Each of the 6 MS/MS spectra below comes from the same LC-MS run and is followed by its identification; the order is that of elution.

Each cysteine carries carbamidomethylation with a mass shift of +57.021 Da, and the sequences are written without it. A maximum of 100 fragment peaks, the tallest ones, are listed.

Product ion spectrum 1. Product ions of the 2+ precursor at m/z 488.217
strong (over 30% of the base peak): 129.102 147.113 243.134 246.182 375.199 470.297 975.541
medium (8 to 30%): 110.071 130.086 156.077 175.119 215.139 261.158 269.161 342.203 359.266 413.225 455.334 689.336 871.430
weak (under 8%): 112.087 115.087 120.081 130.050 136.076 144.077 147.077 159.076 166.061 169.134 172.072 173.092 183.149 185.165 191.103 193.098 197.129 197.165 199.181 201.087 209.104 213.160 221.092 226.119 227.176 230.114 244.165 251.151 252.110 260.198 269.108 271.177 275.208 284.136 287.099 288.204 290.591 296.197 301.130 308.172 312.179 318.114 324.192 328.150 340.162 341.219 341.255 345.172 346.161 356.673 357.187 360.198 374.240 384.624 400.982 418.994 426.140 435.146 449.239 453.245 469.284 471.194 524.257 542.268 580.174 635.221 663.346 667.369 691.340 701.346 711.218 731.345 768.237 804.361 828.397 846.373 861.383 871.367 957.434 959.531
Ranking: {"NGDFETHR": "90%"}
Chemical formula: C40H58N14O15; Share of listed intensity explained: 12%; Precursor neutral mass: 974.419 Da
Peak assignments: 110.071 (immonium H), 112.087 (immonium R-NH3), 120.081 (immonium F), 144.077 (a2), 172.072 (b2), 175.119 (y1), 287.099 (b3), 312.179 (y2), 345.172 (y5++), 413.225 (y3), 524.257 (y4-H2O), 542.268 (y4), 689.336 (y5), 804.361 (y6), 861.383 (y7)

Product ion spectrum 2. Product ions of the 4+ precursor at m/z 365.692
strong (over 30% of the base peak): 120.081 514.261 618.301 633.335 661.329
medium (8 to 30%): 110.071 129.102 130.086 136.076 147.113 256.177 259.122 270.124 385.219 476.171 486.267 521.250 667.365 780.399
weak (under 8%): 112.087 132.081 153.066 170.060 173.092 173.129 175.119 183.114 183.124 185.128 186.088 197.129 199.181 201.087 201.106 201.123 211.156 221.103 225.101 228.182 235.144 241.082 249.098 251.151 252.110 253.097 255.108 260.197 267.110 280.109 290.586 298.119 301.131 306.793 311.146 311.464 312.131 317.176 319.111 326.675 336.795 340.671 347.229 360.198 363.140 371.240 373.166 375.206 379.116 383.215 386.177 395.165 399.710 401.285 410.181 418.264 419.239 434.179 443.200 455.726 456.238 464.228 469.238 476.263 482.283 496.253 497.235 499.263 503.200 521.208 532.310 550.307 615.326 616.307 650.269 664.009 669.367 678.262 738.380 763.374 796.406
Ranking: {"RVYGGQSSHIPMK": "90%"}
Chemical formula: C63H102N20O18S; Share of listed intensity explained: 24%; Precursor neutral mass: 1458.739 Da
Peak assignments: 110.071 (immonium H), 112.087 (immonium R-NH3), 120.081 (b2-NH3++), 129.102 (y1-H2O), 130.086 (y1-NH3), 136.076 (immonium Y), 147.113 (y1), 228.182 (a2), 256.177 (b2), 312.131 (int(SSH)), 375.206 (y3), 419.239 (b3), 455.726 (y8-NH3++), 476.263 (b4)

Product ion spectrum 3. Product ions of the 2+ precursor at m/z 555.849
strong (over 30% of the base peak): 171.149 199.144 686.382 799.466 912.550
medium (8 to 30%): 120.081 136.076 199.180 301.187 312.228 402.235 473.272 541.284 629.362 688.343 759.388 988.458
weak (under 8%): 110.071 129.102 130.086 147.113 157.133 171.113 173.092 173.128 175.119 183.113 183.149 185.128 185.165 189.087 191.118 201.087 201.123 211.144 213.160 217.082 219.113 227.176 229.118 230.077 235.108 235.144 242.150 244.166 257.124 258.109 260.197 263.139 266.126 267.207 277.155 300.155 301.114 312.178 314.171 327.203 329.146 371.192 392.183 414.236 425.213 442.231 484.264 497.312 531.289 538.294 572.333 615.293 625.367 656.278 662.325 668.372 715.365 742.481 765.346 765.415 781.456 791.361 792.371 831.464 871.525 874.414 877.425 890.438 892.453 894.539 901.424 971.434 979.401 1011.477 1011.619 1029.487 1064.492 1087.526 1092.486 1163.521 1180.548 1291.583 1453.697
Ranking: {"VVIIGGVATGPK": "99%"}
Chemical formula: C51H91N13O14; Share of listed intensity explained: 64%; Precursor neutral mass: 1109.683 Da
Peak assignments: 129.102 (y1-H2O), 130.086 (y1-NH3), 147.113 (y1), 171.113 (int(IG)), 171.149 (a2), 173.092 (int(AT)), 185.165 (int(VI-CO)), 199.144 (b2), 199.180 (int(II-CO)), 213.160 (int(VI)), 227.176 (int(II)), 244.166 (y2), 301.187 (y3), 312.228 (b3), 327.203 (int(IGGV)), 402.235 (y4), 473.272 (y5), 497.312 (y11-H2O++), 629.362 (y7), 668.372 (y8-H2O), 686.382 (y8), 781.456 (y9-H2O), 799.466 (y9), 894.539 (y10-H2O), 912.550 (y10), 1011.619 (y11)

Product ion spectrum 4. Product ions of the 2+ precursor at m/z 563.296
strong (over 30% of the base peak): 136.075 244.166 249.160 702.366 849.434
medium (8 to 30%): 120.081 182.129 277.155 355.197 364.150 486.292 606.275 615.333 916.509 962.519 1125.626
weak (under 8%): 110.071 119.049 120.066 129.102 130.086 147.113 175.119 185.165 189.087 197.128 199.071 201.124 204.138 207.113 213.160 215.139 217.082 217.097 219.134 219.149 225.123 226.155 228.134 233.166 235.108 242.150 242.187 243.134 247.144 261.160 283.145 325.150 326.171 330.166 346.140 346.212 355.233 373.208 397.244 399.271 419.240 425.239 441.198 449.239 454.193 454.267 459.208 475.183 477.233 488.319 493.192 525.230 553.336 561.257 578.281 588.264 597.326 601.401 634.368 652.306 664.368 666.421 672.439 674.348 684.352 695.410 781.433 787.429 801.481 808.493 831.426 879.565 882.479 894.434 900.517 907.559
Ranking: {"YLFSEIEPK": "99%"}
Chemical formula: C54H80N10O16; Share of listed intensity explained: 74%; Precursor neutral mass: 1124.577 Da
Peak assignments: 120.081 (immonium F), 129.102 (y1-H2O), 130.086 (y1-NH3), 136.075 (immonium Y), 147.113 (y1), 189.087 (int(SE-CO)), 199.071 (int(SE-H2O)), 207.113 (int(FS-CO)), 215.139 (int(EI-CO)), 217.082 (int(SE)), 217.097 (int(FS-H2O)), 225.123 (int(EI-H2O)), 226.155 (y2-H2O), 233.166 (int(LF-CO)), 235.108 (int(FS)), 243.134 (int(EI)), 244.166 (y2), 249.160 (a2), 261.160 (int(LF)), 277.155 (b2), 330.166 (int(SEI)), 346.140 (int(FSE-H2O)), 355.197 (y3-H2O), 364.150 (int(FSE)), 373.208 (y3), 459.208 (int(SEIE)), 477.233 (int(LFSE)), 486.292 (y4), 597.326 (y5-H2O), 615.333 (y5), 684.352 (y6-H2O), 702.366 (y6), 831.426 (y7-H2O), 849.434 (y7), 962.519 (y8)

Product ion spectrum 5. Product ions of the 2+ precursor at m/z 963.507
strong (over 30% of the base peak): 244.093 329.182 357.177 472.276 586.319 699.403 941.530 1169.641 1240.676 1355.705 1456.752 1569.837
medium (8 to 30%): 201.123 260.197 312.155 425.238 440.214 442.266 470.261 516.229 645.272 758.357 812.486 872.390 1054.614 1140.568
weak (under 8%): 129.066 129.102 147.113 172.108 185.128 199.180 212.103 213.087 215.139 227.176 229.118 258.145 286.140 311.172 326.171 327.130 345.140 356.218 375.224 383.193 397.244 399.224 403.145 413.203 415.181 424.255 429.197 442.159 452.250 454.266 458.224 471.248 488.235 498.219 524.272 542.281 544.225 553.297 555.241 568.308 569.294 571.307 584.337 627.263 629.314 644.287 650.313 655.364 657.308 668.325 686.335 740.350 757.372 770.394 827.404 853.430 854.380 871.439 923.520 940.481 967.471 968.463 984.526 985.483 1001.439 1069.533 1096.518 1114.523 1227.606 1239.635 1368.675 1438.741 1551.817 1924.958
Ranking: {"AGDIITDADIEILNPDLK": "99%"}
Chemical formula: C84H140N20O31; Share of listed intensity explained: 82%; Precursor neutral mass: 1924.999 Da
Peak assignments: 129.066 (b2), 129.102 (y1-H2O), 147.113 (y1), 199.180 (int(II-CO)), 201.123 (int(DI-CO)), 212.103 (int(NP)), 213.087 (int(PD)), 215.139 (int(IT)), 227.176 (int(II)), 229.118 (int(DI)), 244.093 (b3), 260.197 (y2), 286.140 (int(GDI)), 326.171 (int(PDL)), 327.130 (int(NPD)), 329.182 (a4), 356.218 (int(IEI)), 357.177 (b4), 375.224 (y3), 399.224 (int(GDII)), 403.145 (int(TDAD)), 415.181 (int(DADI)), 429.197 (int(ADIE)), 440.214 (int(LNPD)), 442.266 (a5), 452.250 (b5-H2O), 454.266 (y4-H2O), 470.261 (b5), 471.248 (int(DIEI)), 472.276 (y4), 553.297 (b6-H2O), 568.308 (y5-H2O), 569.294 (y5-NH3), 571.307 (b6), 586.319 (y5), 668.325 (b7-H2O), 686.335 (b7), 699.403 (y6), 757.372 (b8), 812.486 (y7), 854.380 (b9-H2O), 923.520 (y8-H2O), 941.530 (y8), 967.471 (b10-H2O), 985.483 (b10), 1054.614 (y9), 1096.518 (b11-H2O), 1114.523 (b11), 1169.641 (y10), 1227.606 (b12), 1240.676 (y11), 1355.705 (y12), 1438.741 (y13-H2O), 1456.752 (y13), 1569.837 (y14)

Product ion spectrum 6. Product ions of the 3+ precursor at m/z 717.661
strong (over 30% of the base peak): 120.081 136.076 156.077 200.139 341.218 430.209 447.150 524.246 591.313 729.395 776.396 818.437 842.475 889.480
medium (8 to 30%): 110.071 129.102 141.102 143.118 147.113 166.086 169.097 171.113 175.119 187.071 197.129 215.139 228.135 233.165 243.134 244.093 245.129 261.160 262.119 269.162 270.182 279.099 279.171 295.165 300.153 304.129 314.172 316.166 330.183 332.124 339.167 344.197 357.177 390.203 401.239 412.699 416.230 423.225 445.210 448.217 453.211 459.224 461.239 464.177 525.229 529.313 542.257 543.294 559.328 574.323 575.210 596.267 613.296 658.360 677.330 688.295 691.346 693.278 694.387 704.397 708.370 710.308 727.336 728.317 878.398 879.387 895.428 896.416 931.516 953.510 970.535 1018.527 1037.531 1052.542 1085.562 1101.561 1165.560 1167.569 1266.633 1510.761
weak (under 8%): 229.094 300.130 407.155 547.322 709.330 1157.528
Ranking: {"ADMVDDPELM(ox)ELVEMEIR": "85%", "another sequence or form": "15%"}
Chemical formula: C89H147N21O34S3; Share of listed intensity explained: 9%; Precursor neutral mass: 2149.961 Da
Peak assignments: 175.119 (y1), 187.071 (b2), 339.167 (y5++), 677.330 (y5), 776.396 (y6), 889.480 (y7), 1018.527 (y8), 1101.561 (y9-CH4SO), 1165.560 (y9)

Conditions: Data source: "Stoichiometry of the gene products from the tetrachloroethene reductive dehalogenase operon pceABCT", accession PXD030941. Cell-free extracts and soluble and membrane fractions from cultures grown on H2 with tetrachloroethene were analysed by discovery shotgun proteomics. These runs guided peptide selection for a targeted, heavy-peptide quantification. Protease: trypsin. Acquisition instrument: Orbitrap Exploris 480.